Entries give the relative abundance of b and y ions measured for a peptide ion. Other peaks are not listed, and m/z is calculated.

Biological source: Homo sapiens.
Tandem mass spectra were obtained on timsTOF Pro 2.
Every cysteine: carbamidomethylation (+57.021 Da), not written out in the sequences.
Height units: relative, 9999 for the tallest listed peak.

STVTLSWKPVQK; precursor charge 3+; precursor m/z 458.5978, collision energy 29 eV
275.1714	9999 [y2]
374.2398	2697 [y3]
436.7531	3310 [y7++]
471.2926	8730 [y4]
493.2951	3152 [y8++]
502.2871	3061 [b5]
543.8190	3674 [y9++]
593.3531	4965 [y10++]
599.3875	5058 [y5]
614.3402	317 [b11++]
785.4669	2427 [y6]
872.4988	3515 [y7]
985.5829	2154 [y8]
1086.6306	2109 [y9]

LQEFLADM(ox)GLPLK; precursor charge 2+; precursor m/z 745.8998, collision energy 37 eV
242.1499	7978 [b2]
357.2496	5903 [y3]
371.1925	7157 [b3]
470.3337	6611 [y4]
674.3906	5790 [y6]
702.3821	9071 [b6]
789.4175	9999 [y7]
860.4546	5244 [y8]
973.5387	9452 [y9]
1120.6071	5517 [y10]
1134.5499	5844 [b10]
1249.6497	2951 [y11]

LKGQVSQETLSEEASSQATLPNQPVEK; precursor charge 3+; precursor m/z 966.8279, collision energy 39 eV
375.2238	2773 [y3]
472.2766	2597 [y4]
526.3348	1543 [b5]
600.3351	3984 [y5]
650.8408	2480 [b12++]
699.8648	2422 [y13++]
714.3781	1113 [y6]
715.3621	1914 [b13++]
735.3834	3203 [y14++]
741.4254	1406 [b7]
750.8807	2246 [b14++]
794.3967	2636 [b15++]
811.4308	9999 [y7]
837.9127	2344 [b16++]
870.4680	1894 [b8]
901.9420	2715 [b17++]
924.5149	2695 [y8]
937.4605	3086 [b18++]
971.5156	1582 [b9]
987.9844	2383 [b19++]
1025.5626	2519 [y9]
1044.5264	2871 [b20++]
1084.5997	781 [b10]
1096.5997	1308 [y10]
1171.6317	2012 [b11]
1214.1035	3008 [b23++]
1224.6583	1816 [y11]
1311.6903	1601 [y12]
1500.7540	1621 [b14]

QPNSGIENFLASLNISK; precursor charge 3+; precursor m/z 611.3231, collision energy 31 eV
234.1448	4697 [y2]
461.2718	317 [y4]
484.2150	7968 [b5]
574.3559	3930 [y5]
597.2991	3747 [b6]
661.3879	3693 [y6]
726.3417	2903 [b7]
732.4250	9999 [y7]
840.3846	5434 [b8]
845.5091	4748 [y8]
987.4531	3772 [b9]
992.5775	1636 [y9]

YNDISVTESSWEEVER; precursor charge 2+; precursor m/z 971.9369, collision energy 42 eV
393.1405	9999 [b3]
506.2245	5488 [b4]
593.2566	8168 [b5]
934.4265	3171 [y7]
1021.4585	6157 [y8]
1096.4794	3537 [b10]
1251.5488	5180 [y10]
1437.6492	8110 [y12]